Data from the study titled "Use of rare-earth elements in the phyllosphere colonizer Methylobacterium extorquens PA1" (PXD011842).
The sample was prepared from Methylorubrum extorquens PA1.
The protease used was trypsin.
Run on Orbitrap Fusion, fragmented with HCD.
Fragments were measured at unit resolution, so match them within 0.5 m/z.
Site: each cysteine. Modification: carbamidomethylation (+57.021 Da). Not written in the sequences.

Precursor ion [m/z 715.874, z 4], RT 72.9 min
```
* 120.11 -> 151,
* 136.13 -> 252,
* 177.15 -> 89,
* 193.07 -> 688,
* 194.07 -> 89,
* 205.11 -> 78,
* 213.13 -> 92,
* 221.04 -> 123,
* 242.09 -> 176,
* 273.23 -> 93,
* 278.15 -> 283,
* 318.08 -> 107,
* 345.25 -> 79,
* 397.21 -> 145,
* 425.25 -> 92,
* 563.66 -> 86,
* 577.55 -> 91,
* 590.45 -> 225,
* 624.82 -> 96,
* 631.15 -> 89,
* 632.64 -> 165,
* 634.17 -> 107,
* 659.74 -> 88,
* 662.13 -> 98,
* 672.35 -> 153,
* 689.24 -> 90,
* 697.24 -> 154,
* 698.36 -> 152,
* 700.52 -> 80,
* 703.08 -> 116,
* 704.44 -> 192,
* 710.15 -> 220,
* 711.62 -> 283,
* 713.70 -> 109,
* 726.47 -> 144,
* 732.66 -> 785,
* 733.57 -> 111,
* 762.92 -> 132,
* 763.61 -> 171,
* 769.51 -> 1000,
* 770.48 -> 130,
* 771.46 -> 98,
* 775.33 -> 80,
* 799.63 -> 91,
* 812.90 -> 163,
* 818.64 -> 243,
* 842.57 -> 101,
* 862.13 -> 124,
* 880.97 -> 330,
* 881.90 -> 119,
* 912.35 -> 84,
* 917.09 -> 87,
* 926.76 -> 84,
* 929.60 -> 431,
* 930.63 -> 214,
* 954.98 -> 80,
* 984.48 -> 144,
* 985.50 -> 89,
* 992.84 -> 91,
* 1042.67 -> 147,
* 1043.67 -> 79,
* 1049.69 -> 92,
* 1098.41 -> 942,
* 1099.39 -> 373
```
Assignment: GYGFIQPDTGGKDVFVHISAVQQAGLR
Match probability: 99%
Other candidates: none in contention
Molecular formula: C129H198N36O38; Observed mass: 2859.467 Da
Fragment annotation:
y(21)++: 1098.41
y(21)+++: 732.66
a(2)+: 193.07
y(9)+: 929.60
y(25)+++: 880.97
precursor-H2O++++: 711.62
b(3)+: 278.15
imm. Y: 136.13
y(11)++ or y(16)+++: 590.45
y(9)+ iso1: 930.63
y(6)+: 672.35
imm. F: 120.11
y(10)+: 1042.67
a(4)+: 397.21
y(14)++: 762.92
y(24)+++: 862.13
y(13)++: 713.70
y(8)+: 842.57
y(7)+: 771.46
y(20)++: 1049.69
b(4)+: 425.25
y(22)+++: 775.33
y(3)+: 345.25
y(10)+ iso1: 1043.67